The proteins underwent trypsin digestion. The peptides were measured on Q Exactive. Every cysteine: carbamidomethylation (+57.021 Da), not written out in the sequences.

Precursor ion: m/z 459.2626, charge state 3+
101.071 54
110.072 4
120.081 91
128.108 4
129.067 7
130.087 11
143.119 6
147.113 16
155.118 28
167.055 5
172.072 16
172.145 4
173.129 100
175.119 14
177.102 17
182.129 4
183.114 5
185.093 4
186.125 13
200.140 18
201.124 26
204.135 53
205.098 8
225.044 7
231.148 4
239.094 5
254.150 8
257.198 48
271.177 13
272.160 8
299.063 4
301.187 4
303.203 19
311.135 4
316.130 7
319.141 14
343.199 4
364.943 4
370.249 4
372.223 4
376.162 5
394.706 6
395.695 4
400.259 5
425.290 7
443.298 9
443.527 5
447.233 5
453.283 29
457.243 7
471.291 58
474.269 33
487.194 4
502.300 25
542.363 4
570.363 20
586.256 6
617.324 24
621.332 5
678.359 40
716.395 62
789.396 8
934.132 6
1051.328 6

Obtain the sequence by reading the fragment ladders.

For the precursor at m/z 459.2626 in charge state 3+, the neutral mass is 1374.766 Da.

Take water plus a proton (19.018) as the start and read the y series from the C-terminus:
y1 147.113: +128.095 = K
y2 204.135: +57.022 = G
y3 303.203: +99.068 = V
y5 474.269: +171.066 = a mass that would fit G + N
y6 621.332: +147.063 = F
y7 678.359: +57.027 = G
From the last y ion to the whole peptide (MH+): 697.41 = a gap, left open

b ladder, starting at 1.007 for a proton, read from the N-terminus:
b2 200.140: +199.133 = a mass that would fit A + K
b3 301.187: +101.047 = T
b4 400.259: +99.072 = V
b5 471.291: +71.032 = A
b6 570.363: +99.072 = V

Joining the ladders at b 570.363 and y 678.359: 128.06 = Q

Sequence with mass gaps: <gap 199.133>TVAVQGF<gap 171.066>VGK.

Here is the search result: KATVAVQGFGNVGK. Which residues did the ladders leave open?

The gap of 199.133 is KA, calculated 199.132.
The gap of 171.066 is GN, calculated 171.064.
The peptide's calculated mass is 1374.762 Da.

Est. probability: 0.99
Fragment assignments:
Imm-Q	101.07
Imm-F	120.08
y1-NH3	130.09
y1	147.11
internal GN	172.07
a2	172.15
internal TV-CO	173.13
internal GF-CO	177.10
b2-H2O	182.13
b2-NH3	183.11
y2-H2O	186.13
b2	200.14
internal TV	201.12
y2	204.14
internal GF	205.10
internal ATV-H2O	254.15
internal ATV	272.16
b3	301.19
y3	303.20
internal FGN	319.14
internal ATVA	343.20
internal GFGN	376.16
b4	400.26
a5	443.30
b5-H2O	453.28
y5-NH3	457.24
b5	471.29
y5	474.27
b6	570.36
y6	621.33
y7	678.36
y8-NH3	789.40